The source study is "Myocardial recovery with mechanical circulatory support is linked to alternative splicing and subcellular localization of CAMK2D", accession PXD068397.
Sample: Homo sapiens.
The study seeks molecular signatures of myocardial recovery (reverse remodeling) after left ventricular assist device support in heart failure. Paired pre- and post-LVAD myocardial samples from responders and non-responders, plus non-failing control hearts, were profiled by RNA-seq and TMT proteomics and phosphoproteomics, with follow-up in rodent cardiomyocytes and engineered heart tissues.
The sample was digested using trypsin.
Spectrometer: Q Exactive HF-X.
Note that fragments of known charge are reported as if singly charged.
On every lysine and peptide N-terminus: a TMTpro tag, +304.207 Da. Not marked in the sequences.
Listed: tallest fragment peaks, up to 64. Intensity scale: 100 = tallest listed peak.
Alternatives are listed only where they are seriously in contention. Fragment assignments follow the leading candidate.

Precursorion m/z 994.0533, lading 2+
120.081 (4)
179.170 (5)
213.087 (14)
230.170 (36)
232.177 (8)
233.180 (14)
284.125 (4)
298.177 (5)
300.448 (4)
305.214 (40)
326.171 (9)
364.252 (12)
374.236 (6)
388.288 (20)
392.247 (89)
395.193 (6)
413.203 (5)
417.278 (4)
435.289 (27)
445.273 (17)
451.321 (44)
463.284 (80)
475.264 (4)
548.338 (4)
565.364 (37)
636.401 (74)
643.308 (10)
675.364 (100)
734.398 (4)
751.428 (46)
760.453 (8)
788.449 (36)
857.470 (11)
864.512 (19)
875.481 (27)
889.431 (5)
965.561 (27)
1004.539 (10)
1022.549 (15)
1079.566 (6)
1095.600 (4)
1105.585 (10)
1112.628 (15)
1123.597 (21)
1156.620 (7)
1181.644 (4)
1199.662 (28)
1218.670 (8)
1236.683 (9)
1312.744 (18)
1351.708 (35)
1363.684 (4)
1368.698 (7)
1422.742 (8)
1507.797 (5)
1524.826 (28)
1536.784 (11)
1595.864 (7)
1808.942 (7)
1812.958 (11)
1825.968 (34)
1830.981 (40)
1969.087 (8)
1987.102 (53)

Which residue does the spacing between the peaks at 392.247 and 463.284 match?
Observed difference: 71.037. Matching residue: alanine (A). Residue mass: 71.037.

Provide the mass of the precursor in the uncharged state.
Evaluating 2 × (m/z − 1.00728) gives 1986.092 Da.

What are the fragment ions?
120.081: Imm-F, 213.087: internal-PD, 284.125: internal-APD, 305.214: cleaved tag, 326.171: internal-PDI, 364.252: a1, 392.247: b1, 413.203: internal-PDIS, 435.289: a2, 445.273: b2-H2O, 451.321: y1, 463.284: b2, 548.338: y2-NH3, 565.364: y2, 636.401: y3, 675.364: b4, 734.398: y4-NH3, 751.428: y4, 760.453: a5, 788.449: b5, 857.470: b6-H2O, 864.512: y5, 875.481: b6, 965.561: y6, 1004.539: b7-H2O, 1022.549: b7, 1095.600: y7-NH3, 1105.585: b8-H2O, 1112.628: y7, 1123.597: b8, 1181.644: y8-H2O, 1199.662: y8, 1218.670: b9-H2O, 1236.683: b9, 1312.744: y9, 1351.708: b10, 1422.742: b11, 1507.797: y11-NH3, 1524.826: y11, 1536.784: b12, 1595.864: y12, 1987.102: p

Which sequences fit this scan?
SAPDISFTIDANK
Conf.: near certain, 99%

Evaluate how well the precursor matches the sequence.
Error +0.1 ppm vs. calculated m/z 994.0532.